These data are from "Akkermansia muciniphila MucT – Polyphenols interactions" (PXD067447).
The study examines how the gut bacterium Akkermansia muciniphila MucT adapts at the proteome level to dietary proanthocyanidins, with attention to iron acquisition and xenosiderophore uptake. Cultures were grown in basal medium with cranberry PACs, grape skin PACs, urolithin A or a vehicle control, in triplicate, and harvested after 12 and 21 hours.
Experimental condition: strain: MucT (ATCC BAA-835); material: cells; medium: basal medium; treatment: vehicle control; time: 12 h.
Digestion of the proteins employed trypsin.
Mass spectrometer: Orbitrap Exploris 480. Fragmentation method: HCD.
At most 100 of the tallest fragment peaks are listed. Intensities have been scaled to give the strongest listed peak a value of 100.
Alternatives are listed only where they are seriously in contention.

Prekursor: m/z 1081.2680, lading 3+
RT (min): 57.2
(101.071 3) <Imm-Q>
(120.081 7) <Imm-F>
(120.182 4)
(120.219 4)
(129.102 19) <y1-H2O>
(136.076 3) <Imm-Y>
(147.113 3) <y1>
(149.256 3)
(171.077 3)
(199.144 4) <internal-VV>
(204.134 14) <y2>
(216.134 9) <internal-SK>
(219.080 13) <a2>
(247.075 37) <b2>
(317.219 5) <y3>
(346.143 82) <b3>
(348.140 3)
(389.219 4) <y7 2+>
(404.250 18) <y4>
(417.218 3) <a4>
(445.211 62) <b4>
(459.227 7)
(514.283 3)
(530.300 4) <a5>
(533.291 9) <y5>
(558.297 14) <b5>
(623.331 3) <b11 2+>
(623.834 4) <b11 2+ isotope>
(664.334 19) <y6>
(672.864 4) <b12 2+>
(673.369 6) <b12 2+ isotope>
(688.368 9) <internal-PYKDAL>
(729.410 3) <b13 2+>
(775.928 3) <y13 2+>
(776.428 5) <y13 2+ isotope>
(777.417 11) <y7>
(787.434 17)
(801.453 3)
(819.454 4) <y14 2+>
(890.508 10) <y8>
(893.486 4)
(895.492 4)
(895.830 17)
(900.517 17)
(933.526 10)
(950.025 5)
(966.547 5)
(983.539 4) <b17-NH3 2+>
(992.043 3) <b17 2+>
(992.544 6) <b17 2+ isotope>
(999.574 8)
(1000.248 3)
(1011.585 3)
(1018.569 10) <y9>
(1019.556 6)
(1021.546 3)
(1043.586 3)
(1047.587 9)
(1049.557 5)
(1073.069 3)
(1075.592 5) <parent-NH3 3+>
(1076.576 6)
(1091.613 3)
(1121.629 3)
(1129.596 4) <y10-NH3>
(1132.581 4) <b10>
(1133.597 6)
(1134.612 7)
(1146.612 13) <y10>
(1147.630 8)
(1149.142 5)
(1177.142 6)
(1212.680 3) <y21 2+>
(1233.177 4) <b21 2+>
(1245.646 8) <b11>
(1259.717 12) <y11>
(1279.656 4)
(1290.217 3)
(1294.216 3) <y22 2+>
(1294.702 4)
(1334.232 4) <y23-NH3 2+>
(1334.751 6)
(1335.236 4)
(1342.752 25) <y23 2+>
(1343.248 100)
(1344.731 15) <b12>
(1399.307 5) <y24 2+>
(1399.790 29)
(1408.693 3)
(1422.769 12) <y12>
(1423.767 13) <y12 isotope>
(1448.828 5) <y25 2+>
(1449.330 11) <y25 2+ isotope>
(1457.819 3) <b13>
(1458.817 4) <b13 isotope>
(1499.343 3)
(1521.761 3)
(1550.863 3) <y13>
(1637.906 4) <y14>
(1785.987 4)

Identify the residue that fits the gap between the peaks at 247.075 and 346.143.
Observed difference: 99.068. Matching residue: valine (V). Residue mass: 99.068.

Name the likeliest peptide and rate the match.
DMVVLPYKDALVLFSKYLQQLIMESLGK (confidence 90%)